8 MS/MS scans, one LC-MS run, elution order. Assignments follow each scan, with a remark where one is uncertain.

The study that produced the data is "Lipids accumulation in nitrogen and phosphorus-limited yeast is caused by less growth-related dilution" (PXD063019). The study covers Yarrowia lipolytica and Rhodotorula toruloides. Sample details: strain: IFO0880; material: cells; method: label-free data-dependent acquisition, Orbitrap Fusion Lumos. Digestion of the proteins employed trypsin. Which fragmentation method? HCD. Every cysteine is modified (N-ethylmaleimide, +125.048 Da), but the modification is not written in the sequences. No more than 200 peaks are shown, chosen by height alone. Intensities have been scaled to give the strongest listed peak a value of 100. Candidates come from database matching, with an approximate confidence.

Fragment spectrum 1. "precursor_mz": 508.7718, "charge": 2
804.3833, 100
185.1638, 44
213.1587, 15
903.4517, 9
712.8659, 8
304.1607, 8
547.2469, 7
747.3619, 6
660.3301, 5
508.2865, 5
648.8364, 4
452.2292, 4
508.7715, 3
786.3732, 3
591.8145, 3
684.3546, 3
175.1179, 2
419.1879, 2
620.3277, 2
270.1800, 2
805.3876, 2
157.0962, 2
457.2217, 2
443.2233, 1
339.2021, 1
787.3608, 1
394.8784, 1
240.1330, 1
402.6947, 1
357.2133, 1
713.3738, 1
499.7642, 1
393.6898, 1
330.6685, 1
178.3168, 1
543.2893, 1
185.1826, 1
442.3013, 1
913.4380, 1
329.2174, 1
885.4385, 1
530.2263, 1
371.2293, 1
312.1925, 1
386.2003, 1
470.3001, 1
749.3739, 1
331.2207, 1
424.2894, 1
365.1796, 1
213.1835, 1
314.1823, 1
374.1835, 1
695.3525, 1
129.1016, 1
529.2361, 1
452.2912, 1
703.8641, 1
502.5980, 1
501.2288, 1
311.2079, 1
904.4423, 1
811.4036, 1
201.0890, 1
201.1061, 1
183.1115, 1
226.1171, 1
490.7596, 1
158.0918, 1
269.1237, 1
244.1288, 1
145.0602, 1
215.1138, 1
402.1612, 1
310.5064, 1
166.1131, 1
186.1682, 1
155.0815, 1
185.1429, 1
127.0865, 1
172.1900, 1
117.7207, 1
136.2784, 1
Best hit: LVGSLQDER
Estimated confidence: 0.65
Other possibilities: IVGSLQDER, 0.35
Mass alone cannot separate the I and L versions.
Observed mass: 1015.529 Da
Peak annotations, assuming the first:
175.1179,y1 +R
304.1607,y2 +E
419.1879,y3 +D
547.2469,y4 +Q
660.3301,y5 +L
330.6685,y5++
747.3619,y6 +S
374.1835,y6++
804.3833,y7 +G
402.6947,y7++
903.4517,y8 +V
452.2292,y8++
213.1587,b2 +LV
270.1800,b3 +G
357.2133,b4 +S
470.3001,b5 +L
158.0918,y1-NH3
402.1612,y3-NH3
529.2361,y4-H2O
365.1796,y6-H2O++
786.3732,y7-H2O
787.3608,y7-NH3
393.6898,y7-H2O++
885.4385,y8-H2O
443.2233,y8-H2O++
339.2021,b4-H2O
185.1638,a2
329.2174,a4
442.3013,a5
499.7642,parent-H2O++
508.7715,parent++
129.1016,int. VG-CO
145.0602,int. GS
157.0962,int. VG
226.1171,int. VGS-H2O
244.1288,int. VGS
386.2003,int. GSLQ
186.1682,a2 13C
805.3876,y7 13C

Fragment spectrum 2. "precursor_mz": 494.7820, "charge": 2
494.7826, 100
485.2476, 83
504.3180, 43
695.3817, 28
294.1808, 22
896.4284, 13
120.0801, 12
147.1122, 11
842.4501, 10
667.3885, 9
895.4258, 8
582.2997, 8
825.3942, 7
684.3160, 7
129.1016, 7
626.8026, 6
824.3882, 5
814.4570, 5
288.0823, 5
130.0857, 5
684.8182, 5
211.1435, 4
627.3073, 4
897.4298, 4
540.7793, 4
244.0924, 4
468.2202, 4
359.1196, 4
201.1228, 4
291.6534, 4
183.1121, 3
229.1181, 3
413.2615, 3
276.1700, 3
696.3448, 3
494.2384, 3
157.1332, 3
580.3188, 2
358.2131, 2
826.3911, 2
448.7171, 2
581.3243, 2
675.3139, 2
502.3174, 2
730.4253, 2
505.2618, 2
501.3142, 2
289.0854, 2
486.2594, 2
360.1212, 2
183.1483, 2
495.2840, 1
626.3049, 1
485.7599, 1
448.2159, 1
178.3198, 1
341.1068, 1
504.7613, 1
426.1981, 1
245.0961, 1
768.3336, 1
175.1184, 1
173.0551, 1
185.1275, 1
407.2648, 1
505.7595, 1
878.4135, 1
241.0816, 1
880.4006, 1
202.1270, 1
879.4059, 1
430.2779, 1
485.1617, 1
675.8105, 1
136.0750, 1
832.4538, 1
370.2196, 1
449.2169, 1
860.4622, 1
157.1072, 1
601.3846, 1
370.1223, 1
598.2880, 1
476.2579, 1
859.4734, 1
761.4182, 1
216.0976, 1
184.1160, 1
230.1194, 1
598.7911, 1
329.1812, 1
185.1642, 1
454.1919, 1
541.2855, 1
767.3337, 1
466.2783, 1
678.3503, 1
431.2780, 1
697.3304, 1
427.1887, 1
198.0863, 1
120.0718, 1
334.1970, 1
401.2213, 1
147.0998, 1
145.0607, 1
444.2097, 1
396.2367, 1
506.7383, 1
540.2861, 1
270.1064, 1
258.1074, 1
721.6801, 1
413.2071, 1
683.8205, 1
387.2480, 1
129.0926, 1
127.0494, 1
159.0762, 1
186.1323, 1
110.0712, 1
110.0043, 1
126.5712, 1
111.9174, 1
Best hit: RAAADPLFK
Estimated confidence: 0.99
Other possibilities: -
Error: -0.7 ppm
Intensity explained: 67%
Observed mass: 987.549 Da
Peak annotations:
147.1122,y1 +K
294.1808,y2 +F
407.2648,y3 +L
504.3180,y4 +P
761.4182,y7 +AAD
832.4538,y8 +A
370.2196,b4
485.2476,b5 +D
582.2997,b6 +P
291.6534,b6++
695.3817,b7 +L
842.4501,b8 +F
129.1016,y1-H2O
130.0857,y1-NH3
276.1700,y2-H2O
468.2202,b5-NH3
678.3503,b7-NH3
667.3885,a7
814.4570,a8
494.7826,parent++
183.1483,int. PL-CO
211.1435,int. PL
258.1074,int. AAD
358.2131,int. PLF
120.0801,imm F
495.2840,parent++ 13C
Likely interfering peptide: LDGDALAEDNYRK, 3+, precursor 493.91. Ions: b2 229.1181, y3 466.2783, y4 580.3188, y6 824.3882, y7 895.4258

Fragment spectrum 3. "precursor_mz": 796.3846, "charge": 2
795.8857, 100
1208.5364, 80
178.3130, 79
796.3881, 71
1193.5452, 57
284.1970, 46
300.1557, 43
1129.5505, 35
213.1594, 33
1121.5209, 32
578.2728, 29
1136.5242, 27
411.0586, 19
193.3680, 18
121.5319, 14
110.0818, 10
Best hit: DAIVGPSGM(+15.99)VANTDTK
Estimated confidence: 0.90
Other possibilities: -
Error: -0.8 ppm
Intensity explained: 45%
Observed mass: 1590.755 Da
Peak annotations:
578.2728,y5
1136.5242,y11
1193.5452,y12 +G
300.1557,b3 +DAI
1129.5505,y12-CH4SO
796.3881,parent++
284.1970,int. AIV

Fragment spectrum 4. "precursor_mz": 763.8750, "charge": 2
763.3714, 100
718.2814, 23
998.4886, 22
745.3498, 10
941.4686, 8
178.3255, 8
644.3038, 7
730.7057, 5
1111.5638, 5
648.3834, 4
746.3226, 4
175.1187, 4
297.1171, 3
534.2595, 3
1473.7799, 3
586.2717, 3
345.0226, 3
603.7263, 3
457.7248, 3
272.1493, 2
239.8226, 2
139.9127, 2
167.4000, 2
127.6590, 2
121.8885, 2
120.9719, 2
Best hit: EGQTLGPVTPEGEGR
Estimated confidence: 0.90
Other possibilities: -
Error: -1.2 ppm
Intensity explained: 26%
Observed mass: 1525.735 Da
Peak annotations:
175.1187,y1 +R
644.3038,y6
745.3498,y7 +T
941.4686,y9 +PV
998.4886,y10 +G
1111.5638,y11 +L
586.2717,b6
297.1171,b3-H2O

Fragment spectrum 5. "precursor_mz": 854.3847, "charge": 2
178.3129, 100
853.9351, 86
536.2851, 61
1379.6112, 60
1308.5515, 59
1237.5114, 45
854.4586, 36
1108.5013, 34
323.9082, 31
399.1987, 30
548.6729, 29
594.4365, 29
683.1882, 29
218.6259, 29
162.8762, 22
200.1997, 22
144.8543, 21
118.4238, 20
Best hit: NTLAAECAGTDPTYR
Estimated confidence: 0.90
Other possibilities: -
Error: -1.3 ppm
Intensity explained: 30%
Observed mass: 1706.755 Da
Peak annotations:
536.2851,y4
1237.5114,y10
1308.5515,y11 +A
1379.6112,y12 +A

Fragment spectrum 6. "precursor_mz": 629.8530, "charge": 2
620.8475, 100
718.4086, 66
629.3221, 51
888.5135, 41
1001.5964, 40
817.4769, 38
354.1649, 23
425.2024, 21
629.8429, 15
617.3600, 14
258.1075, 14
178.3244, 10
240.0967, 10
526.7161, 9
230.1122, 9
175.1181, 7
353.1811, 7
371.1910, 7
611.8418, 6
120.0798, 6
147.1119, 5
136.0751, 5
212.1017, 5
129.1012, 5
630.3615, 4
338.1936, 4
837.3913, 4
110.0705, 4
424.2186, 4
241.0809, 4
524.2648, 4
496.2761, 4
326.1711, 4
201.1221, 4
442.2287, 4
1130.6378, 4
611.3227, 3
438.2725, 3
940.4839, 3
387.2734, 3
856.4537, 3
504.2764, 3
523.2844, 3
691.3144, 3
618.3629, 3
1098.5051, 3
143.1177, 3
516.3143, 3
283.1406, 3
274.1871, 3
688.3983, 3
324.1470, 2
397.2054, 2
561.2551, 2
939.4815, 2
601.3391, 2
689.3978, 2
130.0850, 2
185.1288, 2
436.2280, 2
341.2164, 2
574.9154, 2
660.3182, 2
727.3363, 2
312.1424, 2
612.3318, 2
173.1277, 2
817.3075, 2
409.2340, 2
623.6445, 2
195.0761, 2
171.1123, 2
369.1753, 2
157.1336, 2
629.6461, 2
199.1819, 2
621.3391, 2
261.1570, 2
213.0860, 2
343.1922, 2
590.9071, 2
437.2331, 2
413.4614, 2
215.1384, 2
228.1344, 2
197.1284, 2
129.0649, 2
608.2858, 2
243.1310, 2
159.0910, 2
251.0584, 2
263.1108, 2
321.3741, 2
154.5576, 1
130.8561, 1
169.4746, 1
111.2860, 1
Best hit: QELAVTTEIVR
Estimated confidence: 0.99
Other possibilities: -
Error: -1.1 ppm
Intensity explained: 65%
Observed mass: 1257.691 Da
Peak annotations:
175.1181,y1 +R
274.1871,y2 +V
387.2734,y3 +I
516.3143,y4 +E
617.3600,y5 +T
718.4086,y6 +T
817.4769,y7 +V
888.5135,y8 +A
1001.5964,y9 +L
1130.6378,y10 +E
258.1075,b2 +QE
371.1910,b3 +L
442.2287,b4 +A
240.0967,b2-H2O
241.0809,b2-NH3
353.1811,b3-H2O
354.1649,b3-NH3
424.2186,b4-H2O
425.2024,b4-NH3
523.2844,b5-H2O
524.2648,b5-NH3
230.1122,a2
620.8475,parent-H2O++
621.3391,parent-NH3++
143.1177,int. AV-CO
157.1336,int. LA-CO
171.1123,int. AV
173.1277,int. VT-CO
185.1288,int. LA
201.1221,int. VT
215.1384,int. EL-CO
243.1310,int. EL
618.3629,y5 13C

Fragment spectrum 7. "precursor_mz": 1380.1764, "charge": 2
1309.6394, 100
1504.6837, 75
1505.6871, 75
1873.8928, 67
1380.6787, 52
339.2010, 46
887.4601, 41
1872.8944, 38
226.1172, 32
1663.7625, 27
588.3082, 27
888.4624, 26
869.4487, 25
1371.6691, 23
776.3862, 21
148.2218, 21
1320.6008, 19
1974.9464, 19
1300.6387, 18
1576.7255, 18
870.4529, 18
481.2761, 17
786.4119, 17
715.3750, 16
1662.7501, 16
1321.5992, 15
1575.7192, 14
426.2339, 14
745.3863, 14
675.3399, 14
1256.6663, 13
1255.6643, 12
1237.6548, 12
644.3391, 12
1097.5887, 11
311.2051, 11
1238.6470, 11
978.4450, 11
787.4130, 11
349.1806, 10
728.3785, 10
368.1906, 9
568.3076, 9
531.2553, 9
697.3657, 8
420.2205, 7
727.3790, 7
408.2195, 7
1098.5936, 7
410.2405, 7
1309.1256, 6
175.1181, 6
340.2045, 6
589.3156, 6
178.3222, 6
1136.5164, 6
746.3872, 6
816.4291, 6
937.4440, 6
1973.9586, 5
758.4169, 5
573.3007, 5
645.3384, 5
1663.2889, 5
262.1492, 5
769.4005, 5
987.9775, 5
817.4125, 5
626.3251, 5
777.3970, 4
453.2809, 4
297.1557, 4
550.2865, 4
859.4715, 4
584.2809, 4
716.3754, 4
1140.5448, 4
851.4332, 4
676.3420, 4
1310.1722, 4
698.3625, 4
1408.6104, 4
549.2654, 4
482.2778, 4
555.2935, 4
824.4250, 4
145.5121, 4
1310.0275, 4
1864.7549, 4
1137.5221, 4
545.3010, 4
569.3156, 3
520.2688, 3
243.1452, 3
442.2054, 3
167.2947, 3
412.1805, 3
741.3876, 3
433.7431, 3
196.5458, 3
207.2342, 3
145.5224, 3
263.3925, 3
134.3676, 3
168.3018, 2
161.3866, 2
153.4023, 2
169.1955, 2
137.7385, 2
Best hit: AAPQISFATPISAPSPSSASDTSPAASSR
Estimated confidence: 0.99
Other possibilities: -
Error: -1.0 ppm
Intensity explained: 68%
Species: Rhodotorula toruloides
Observed mass: 2758.338 Da
Peak annotations:
175.1181,y1 +R
262.1492,y2 +S
349.1806,y3 +S
420.2205,y4 +A
588.3082,y6 +PA
675.3399,y7 +S
776.3862,y8 +T
978.4450,y10 +SD
1136.5164,y12 +SA
1320.6008,y14 +PS
1504.6837,y16 +PS
1575.7192,y17 +A
1662.7501,y18 +S
1872.8944,y20 +PI
1309.1256,y27++
368.1906,b4
481.2761,b5 +I
568.3076,b6 +S
715.3750,b7 +F
786.4119,b8 +A
887.4601,b9 +T
1097.5887,b11 +PI
1255.6643,b13 +SA
697.3657,b7-H2O
869.4487,b9-H2O
1237.6548,b13-H2O
453.2809,a5
758.4169,a8
1371.6691,parent-NH3++
226.1172,int. PQ
297.1557,int. APQ
339.2010,int. PQI
410.2405,int. APQI
426.2339,int. PQIS
573.3007,int. PQISF
644.3391,int. PQISFA
340.2045,int. PQI 13C
482.2778,b5 13C
569.3156,b6 13C
589.3156,y6 13C
645.3384,int. PQISFA 13C
676.3420,y7 13C
698.3625,b7-H2O 13C
716.3754,b7 13C
787.4130,b8 13C
870.4529,b9-H2O 13C
888.4624,b9 13C
1098.5936,b11 13C
1137.5221,y12 13C
1256.6663,b13 13C
1321.5992,y14 13C
1505.6871,y16 13C
1576.7255,y17 13C
1663.7625,y18 13C
1873.8928,y20 13C

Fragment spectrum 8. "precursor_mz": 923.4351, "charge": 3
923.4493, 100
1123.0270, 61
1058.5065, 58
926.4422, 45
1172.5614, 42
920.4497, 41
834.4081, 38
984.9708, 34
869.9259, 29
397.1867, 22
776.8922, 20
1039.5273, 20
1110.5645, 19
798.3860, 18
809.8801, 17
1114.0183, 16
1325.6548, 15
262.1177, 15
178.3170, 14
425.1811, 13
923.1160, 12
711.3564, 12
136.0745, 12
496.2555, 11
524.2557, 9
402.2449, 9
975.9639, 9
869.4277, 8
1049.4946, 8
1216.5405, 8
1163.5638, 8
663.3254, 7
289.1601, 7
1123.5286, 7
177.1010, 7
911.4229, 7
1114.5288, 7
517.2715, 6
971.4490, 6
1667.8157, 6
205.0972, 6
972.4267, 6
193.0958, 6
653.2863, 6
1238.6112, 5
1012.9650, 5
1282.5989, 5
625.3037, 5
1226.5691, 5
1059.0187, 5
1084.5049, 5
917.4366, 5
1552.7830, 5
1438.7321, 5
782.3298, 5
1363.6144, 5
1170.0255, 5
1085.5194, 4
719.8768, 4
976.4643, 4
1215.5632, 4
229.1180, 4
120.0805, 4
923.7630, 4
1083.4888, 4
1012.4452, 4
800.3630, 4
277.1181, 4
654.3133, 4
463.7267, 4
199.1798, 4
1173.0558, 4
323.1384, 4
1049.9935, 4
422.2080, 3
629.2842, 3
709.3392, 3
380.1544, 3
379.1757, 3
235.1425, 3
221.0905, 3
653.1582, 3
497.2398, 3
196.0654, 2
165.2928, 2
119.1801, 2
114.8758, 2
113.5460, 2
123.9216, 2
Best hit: GFGYVEFETADNLSQALGASGHDLGGR
Estimated confidence: 0.99
Other possibilities: -
Error: -0.1 ppm
Intensity explained: 73%
Species: Rhodotorula toruloides
Observed mass: 2767.283 Da
Peak annotations:
289.1601,y3 +GGR
402.2449,y4 +L
517.2715,y5 +D
711.3564,y7 +GH
798.3860,y8 +S
869.4277,y9 +A
926.4422,y10 +G
463.7267,y10++
1039.5273,y11 +L
1110.5645,y12 +A
1238.6112,y13 +Q
1325.6548,y14 +S
663.3254,y14++
1438.7321,y15 +L
719.8768,y15++
1552.7830,y16 +N
776.8922,y16++
1667.8157,y17 +D
834.4081,y17++
869.9259,y18++ +A
920.4497,y19++ +T
984.9708,y20++ +E
1058.5065,y21++ +F
1123.0270,y22++ +E
1172.5614,y23++ +V
1282.5989,y25++ +GY
205.0972,b2 +GF
262.1177,b3 +G
425.1811,b4 +Y
524.2557,b5 +V
653.2863,b6 +E
800.3630,b7 +F
975.9639,y20-H2O++
1049.4946,y21-H2O++
1114.0183,y22-H2O++
1163.5638,y23-H2O++
1012.4452,b9-H2O
1083.4888,b10-H2O
177.1010,a2
397.1867,a4
496.2555,a5
917.4366,parent-H2O+++
193.0958,int. GY-CO
221.0905,int. GY
229.1180,int. VE
277.1181,int. EF
120.0805,imm F
136.0745,imm Y
976.4643,y20-H2O++ 13C
1049.9935,y21-H2O++ 13C
1114.5288,y22-H2O++ 13C
1123.5286,y22++ 13C
1173.0558,y23++ 13C